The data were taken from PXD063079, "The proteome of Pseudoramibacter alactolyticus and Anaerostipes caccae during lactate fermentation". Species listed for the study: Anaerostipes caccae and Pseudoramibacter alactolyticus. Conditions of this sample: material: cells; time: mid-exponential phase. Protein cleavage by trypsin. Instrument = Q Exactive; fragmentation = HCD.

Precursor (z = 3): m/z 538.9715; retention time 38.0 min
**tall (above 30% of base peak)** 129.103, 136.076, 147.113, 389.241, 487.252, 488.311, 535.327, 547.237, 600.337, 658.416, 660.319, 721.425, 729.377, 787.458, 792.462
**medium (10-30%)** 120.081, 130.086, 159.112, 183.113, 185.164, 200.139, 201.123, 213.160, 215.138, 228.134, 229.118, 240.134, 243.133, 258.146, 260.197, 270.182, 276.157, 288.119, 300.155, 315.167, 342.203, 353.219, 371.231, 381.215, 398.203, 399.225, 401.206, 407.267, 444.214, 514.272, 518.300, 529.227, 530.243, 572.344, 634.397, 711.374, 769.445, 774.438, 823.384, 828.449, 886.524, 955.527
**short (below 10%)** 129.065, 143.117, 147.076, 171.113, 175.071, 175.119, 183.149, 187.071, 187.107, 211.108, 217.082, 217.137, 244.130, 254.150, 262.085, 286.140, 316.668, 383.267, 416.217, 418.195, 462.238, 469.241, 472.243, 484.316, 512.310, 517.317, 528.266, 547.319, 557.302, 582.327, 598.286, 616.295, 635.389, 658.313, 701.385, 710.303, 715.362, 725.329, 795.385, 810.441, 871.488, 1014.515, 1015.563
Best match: AKSEAIEVEGIVLEK
Posterior probability: 99%
Other possibilities: nothing close
Formula: C71H123N17O25
Calculated mass: 1613.8876 Da
Error: +3.1 ppm
Share of listed intensity explained: 50%
Cleavages seen: 12 of 14
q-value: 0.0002
Protein: Translation initiation factor IF-1 (infA, B0MGW0)
Location: 2-16
Species: Anaerostipes caccae
Observed mass: 1613.893 Da
Peak annotations: 658.416 (y_6+), 787.458 (y_7+), 729.377 (b_7+), 129.103 (y_1-H2O+), 488.311 (y_4+), 389.241 (y_3+), 600.337 (b_6+), 487.252 (b_5+), 147.113 (y_1+), 276.157 (y_2+), 886.524 (y_8+), 828.449 (b_8+), 270.182 (GIV internal), 183.113 (b_2-NH3+), 130.086 (y_1-NH3+), 399.225 (VEGI internal), 258.146 (y_2-H2O+), 711.374 (b_7-H2O+), 769.445 (y_7-H2O+), 288.119 (SEA internal), 401.206 (SEAI internal), 300.155 (EGI internal), 572.344 (a_6+), 371.231 (y_3-H2O+), 200.139 (b_2+), 342.203 (IEV internal), 398.203 (b_4-H2O+), 416.217 (b_4+), 1015.563 (y_9+), 469.241 (b_5-H2O+), 383.267 (GIVL internal), 244.130 (b_5++), 1014.515 (b_10+), 286.140 (VEG internal), 810.441 (b_8-H2O+), 701.385 (a_7+), 582.327 (b_6-H2O+)